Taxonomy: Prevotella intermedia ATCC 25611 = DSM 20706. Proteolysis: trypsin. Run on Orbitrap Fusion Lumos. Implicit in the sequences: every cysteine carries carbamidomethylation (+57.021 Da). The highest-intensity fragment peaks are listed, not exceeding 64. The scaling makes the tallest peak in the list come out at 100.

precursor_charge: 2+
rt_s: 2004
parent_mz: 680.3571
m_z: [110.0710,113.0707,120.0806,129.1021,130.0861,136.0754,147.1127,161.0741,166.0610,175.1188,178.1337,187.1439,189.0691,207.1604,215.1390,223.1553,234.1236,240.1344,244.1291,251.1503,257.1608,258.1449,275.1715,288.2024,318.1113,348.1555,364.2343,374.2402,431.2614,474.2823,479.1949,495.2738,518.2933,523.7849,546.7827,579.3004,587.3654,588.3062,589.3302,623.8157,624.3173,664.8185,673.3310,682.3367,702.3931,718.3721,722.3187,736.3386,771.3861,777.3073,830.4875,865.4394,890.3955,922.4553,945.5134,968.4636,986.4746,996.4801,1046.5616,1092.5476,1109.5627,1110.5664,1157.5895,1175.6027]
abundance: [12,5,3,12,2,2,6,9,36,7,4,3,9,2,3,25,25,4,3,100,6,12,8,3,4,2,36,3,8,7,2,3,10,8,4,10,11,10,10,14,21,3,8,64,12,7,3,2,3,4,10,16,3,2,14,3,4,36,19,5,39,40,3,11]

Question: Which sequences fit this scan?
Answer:
1) IHIMFEASGVQK | firm

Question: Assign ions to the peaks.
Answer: 251.1503 b2 | 1110.5664 y10 isotope | 1109.5627 y10 | 364.2343 b3 | 996.4801 y9 | 223.1553 a2 | 624.3173 y11++ isotope | 865.4394 y8 | 623.8157 y11++ | 129.1021 y1-H2O | 258.1449 y2-NH3 | 110.0710 Imm-H | 589.3302 y6 | 518.2933 y5 | 275.1715 y2 | 431.2614 y4 | 718.3721 y7 | 147.1127 y1 | 257.1608 y2-H2O | 1092.5476 y10-NH3 | 986.4746 b9 | 495.2738 b4 | 374.2402 y3 | 771.3861 b6 | 968.4636 b9-H2O | 244.1291 internal-SGV | 120.0806 Imm-F | 348.1555 internal-FEA | 130.0861 y1-NH3 | 479.1949 internal-MFEA